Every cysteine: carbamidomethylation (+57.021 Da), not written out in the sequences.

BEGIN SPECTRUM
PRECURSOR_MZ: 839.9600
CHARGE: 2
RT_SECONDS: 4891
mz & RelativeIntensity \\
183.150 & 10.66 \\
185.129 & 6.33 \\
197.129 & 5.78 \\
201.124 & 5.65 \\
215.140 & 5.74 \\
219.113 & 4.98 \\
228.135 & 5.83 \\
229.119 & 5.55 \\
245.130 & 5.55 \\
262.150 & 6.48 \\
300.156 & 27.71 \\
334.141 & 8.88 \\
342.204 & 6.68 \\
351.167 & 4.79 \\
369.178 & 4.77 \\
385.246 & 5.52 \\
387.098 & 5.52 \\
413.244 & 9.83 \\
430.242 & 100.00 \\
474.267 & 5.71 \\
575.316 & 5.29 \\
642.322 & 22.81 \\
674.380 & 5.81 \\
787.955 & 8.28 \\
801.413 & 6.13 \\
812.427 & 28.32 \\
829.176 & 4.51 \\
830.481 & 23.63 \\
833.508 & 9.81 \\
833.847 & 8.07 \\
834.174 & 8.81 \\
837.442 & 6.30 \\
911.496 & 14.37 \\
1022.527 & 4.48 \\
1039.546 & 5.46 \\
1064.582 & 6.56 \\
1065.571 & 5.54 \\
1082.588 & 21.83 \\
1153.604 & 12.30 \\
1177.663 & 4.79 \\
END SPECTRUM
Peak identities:
185.129,b2
201.124,int ID-CO
228.135,int LN
229.119,int ID
262.150,y2
300.156,b3
342.204,int IDL
385.246,a4
413.244,b4
430.242,y4
642.322,y6
812.427,y8
911.496,y9
1022.527,y10-NH3
1039.546,y10
1153.604,y11
Putative peptide: AIDLLNQVGIPDPASR
Match probability: 99%
Formula: C73H123N21O24; Calculated monoisotopic mass: 1677.9050 Da; Precursor mass error: +0.3 ppm; Bond coverage: 10 of 15; Stretches of unproven order: A1-I2, G9-I10, P11-D12, P13-A14, S15-R16

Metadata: Sample details: organism: Escherichia coli prey with Bdellovibrio bacteriovorus predator; strain: B. bacteriovorus HD100 Δbd0875 on E. coli S17-1; material: empty bdelloplasts enriched by Percoll gradient; genotype: predator deletion of bd0875 (MIDAS adhesin). The protein sample was treated with trypsin for digestion. Setup: Q Exactive, HCD.